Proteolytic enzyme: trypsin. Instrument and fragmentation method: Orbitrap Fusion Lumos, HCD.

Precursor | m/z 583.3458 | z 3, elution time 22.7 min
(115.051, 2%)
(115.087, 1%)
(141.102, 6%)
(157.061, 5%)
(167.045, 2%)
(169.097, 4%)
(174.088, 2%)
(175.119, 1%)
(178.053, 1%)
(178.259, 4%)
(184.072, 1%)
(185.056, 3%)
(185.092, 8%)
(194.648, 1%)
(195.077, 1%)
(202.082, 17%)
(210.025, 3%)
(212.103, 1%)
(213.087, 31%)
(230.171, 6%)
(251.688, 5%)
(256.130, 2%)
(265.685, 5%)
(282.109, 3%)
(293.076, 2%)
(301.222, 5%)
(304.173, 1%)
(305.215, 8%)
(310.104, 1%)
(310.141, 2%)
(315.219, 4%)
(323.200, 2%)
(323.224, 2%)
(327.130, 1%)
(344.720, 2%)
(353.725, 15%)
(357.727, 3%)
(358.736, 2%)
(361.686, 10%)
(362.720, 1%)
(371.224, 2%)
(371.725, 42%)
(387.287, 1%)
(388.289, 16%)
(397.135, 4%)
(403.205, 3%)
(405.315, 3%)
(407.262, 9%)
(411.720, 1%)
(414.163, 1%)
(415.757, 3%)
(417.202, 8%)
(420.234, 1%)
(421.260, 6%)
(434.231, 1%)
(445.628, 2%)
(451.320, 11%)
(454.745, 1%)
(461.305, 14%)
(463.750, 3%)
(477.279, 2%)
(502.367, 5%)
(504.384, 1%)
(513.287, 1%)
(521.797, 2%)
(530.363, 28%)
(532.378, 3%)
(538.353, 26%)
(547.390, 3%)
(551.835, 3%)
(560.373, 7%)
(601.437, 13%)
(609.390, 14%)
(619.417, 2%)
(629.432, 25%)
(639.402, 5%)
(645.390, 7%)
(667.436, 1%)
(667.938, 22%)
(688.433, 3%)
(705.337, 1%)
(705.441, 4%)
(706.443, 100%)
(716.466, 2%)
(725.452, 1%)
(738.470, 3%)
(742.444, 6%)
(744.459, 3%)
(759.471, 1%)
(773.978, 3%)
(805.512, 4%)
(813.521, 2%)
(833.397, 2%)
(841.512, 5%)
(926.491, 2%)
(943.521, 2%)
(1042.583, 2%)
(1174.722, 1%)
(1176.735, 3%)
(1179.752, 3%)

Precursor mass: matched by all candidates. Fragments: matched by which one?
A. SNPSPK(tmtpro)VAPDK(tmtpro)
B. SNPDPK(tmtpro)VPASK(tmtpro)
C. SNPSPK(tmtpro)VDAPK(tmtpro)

Choice B, SNPDPK(tmtpro)VPASK(tmtpro). b and y ions matched in the spectrum: 4 for A, 15 for B and 5 for C.

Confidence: 99%
Labelled peaks: 174.088 = a2 | 184.072 = b2-18 | 185.056 = b2-17 | 202.082 = b2 | 256.130 = internal PAS | 282.109 = b3-17 | 305.215 = whole tag | 310.141 = internal PDP | 327.130 = internal NPD | 344.720 = y4-18^2+ | 353.725 = y4^2+ | 397.135 = b4-17 | 414.163 = b4 | 451.320 = y1 | 463.750 = b6-17^2+ | 513.287 = b7-17^2+ | 521.797 = b7^2+ | 538.353 = y2 | 609.390 = y3 | 619.417 = y6^2+ | 629.432 = internal PK(tmtpro)V | 645.390 = internal DPK(tmtpro) | 667.938 = y7^2+ | 688.433 = y4-18 | 706.443 = y4 | 725.452 = y8^2+ | 742.444 = internal PDPK(tmtpro) | 744.459 = internal DPK(tmtpro)V | 773.978 = y9^2+ | 805.512 = y5 | 841.512 = internal PDPK(tmtpro)V | 926.491 = b6-17 | 943.521 = b6 | 1042.583 = b7